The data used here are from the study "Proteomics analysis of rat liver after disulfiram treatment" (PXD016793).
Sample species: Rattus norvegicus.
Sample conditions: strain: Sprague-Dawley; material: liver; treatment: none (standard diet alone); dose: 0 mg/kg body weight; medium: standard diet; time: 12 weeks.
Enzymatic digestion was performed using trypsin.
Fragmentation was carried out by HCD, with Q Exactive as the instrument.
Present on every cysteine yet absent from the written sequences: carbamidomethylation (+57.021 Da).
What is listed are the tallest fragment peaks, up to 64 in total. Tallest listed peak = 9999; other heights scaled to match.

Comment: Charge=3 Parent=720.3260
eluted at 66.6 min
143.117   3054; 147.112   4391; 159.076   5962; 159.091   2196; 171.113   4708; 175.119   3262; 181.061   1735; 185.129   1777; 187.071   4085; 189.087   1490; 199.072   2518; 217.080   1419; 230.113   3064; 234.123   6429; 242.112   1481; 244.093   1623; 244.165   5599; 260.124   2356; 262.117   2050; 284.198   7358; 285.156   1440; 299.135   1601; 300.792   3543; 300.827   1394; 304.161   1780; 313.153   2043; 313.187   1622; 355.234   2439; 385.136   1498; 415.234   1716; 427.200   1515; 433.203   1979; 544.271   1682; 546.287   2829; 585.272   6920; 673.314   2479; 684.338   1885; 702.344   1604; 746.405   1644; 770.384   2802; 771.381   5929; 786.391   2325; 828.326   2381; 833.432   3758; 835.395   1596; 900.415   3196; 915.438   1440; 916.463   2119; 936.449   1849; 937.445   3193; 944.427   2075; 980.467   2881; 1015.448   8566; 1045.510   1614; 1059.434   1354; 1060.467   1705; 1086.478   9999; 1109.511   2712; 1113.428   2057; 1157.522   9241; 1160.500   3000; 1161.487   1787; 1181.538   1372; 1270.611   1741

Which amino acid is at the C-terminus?
Lysine [K].

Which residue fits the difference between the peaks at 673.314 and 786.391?
The step is 113.077; leucine or isoleucine (L/I) has residue mass 113.084 and matches it.

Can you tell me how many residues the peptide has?
19 amino acid residues.

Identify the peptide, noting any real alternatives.
  ESGEGCPERELELEEGNPK - firm

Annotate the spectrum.
147.112 y1, 189.087 a2, 199.072 b2-H2O, 217.080 b2, 244.093 int GEG, 244.165 y2, 385.136 b4-H2O, 544.271 y5, 673.314 y6, 770.384 y13^2, 786.391 y7, 915.438 y8, 1015.448 y18^2, 1113.428 b10-H2O

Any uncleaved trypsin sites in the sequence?
1 missed, following R9.

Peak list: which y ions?
y1, y2, y5, y6, y7, y8, y13 and y18.

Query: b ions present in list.
b2.

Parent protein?
17S U2 SnRNP complex component HTATSF1 (Htatsf1, A6KSQ2), residues 490 to 508.